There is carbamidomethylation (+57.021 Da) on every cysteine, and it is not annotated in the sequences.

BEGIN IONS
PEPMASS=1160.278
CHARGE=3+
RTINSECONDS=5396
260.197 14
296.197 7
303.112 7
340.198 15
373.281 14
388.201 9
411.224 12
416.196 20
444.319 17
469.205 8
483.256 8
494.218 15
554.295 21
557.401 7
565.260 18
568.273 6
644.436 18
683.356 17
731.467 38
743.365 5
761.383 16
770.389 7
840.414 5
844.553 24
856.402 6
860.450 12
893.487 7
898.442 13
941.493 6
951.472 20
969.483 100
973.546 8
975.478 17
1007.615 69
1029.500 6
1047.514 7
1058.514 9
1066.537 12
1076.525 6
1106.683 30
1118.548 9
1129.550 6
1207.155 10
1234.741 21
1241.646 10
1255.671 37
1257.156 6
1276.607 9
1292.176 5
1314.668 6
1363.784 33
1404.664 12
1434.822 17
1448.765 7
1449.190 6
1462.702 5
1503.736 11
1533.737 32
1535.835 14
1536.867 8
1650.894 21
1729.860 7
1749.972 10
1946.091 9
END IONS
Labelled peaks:
mz,ion
260.197,y2 +LK
373.281,y3 +L
444.319,y4 +A
557.401,y5 +L
644.436,y6 +S
731.467,y7 +S
844.553,y8 +I
1007.615,y9 +Y
1106.683,y10 +V
1234.741,y11 +Q
1363.784,y12 +E
1434.822,y13 +A
1650.894,y15 +DT
1749.972,y16 +V
1946.091,y18 +PV
973.546,y18 2+
1207.155,y23 2+
1255.671,y24 2+ +P
416.196,b5
683.356,b8 +PGL
770.389,b9 +S
898.442,b10 +Q
969.483,b11 +A
1066.537,b12 +P
1462.702,b16
1533.737,b17 +A
1729.860,b19 +PV
951.472,b11-H2O
388.201,a5
941.493,a11
296.197,int(PVV)
303.112,int(GGGM)
411.224,int(PVVD)
483.256,int(PGLSQ)
554.295,int(PGLSQA)
565.260,int(PPPSDA)
Putative peptide: LGGGMPGLSQAPPPSDAPVVDTAEQVYISSLALLK
Certainty: near certain, 99%
Share of listed intensity explained: 74% | Bonds covered: 22 of 34 | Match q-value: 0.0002

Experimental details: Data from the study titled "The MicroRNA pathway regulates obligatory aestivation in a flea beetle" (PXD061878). Species: Psylliodes chrysocephalus. Sample details: material: whole body, adult females (pool of 4). Digested with trypsin. Fragmentation by HCD; spectra measured on Q Exactive.